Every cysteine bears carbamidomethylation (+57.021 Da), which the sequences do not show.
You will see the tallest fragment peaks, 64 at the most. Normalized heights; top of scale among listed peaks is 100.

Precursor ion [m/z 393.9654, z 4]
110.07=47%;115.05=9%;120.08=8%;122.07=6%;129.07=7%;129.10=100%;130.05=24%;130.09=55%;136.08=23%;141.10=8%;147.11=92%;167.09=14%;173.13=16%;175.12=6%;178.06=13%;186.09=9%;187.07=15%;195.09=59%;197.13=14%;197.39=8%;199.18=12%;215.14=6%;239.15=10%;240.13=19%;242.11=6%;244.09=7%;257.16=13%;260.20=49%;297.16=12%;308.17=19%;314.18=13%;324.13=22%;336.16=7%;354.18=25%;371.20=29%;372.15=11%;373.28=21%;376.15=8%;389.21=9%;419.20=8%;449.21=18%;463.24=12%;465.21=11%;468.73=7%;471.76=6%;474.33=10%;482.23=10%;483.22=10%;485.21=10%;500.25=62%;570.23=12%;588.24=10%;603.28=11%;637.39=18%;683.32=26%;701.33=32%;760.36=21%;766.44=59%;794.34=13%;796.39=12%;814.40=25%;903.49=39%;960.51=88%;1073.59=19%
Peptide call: KQGGEIGHEYTLIK (confident, 99%)
Modified residues: none
Chemical formula: C70H113N19O22
Theoretical neutral mass: 1571.8308 Da
Protein: Protein-serine/threonine kinase (SMACR_01802, A0A8S9A082)
Residues: 26-39
Precursor neutral mass: 1571.832 Da
Order not shown by the fragments: K1-Q2
Peak identities:
110.07=47% imm. H;115.05=9% int(GG);120.08=8% n/a;122.07=6% n/a;129.07=7% n/a;129.10=100% y1-H2O;130.05=24% n/a;130.09=55% y1-NH3;136.08=23% imm. Y;141.10=8% n/a;147.11=92% y1;167.09=14% int(GH-CO);173.13=16% n/a;175.12=6% n/a;178.06=13% n/a;186.09=9% int(QG);187.07=15% int(GE);195.09=59% int(GH);197.13=14% int(TL-H2O);197.39=8% n/a;199.18=12% n/a;215.14=6% int(TL);239.15=10% b2-H2O;240.13=19% b2-NH3;242.11=6% b5-NH3^2;244.09=7% int(GGE);257.16=13% b2;260.20=49% y2;297.16=12% b3-NH3;308.17=19% int(IGH);314.18=13% b3;324.13=22% int(GHE);336.16=7% n/a;354.18=25% b4-NH3;371.20=29% b4;372.15=11% int(QGGE);373.28=21% y3;376.15=8% n/a;389.21=9% n/a;419.20=8% n/a;449.21=18% n/a;463.24=12% n/a;465.21=11% n/a;468.73=7% b9^2;471.76=6% y8-H2O^2;474.33=10% y4;482.23=10% b5-H2O;483.22=10% b5-NH3;485.21=10% n/a;500.25=62% b5;570.23=12% n/a;588.24=10% n/a;603.28=11% n/a;637.39=18% y5;683.32=26% n/a;701.33=32% n/a;760.36=21% n/a;766.44=59% y6;794.34=13% n/a;796.39=12% n/a;814.40=25% n/a;903.49=39% y7;960.51=88% y8;1073.59=19% y9

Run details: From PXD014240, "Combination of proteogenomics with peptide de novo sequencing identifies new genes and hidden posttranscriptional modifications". Source organism: Sordaria macrospora. The sample: strain: R19027 (wild type); genotype: wild type; genome: PRJNA391581; material: mycelium; time: 7 days; medium: BMM liquid medium; method: trypsin digestion, pH 8. Digestion protease: trypsin.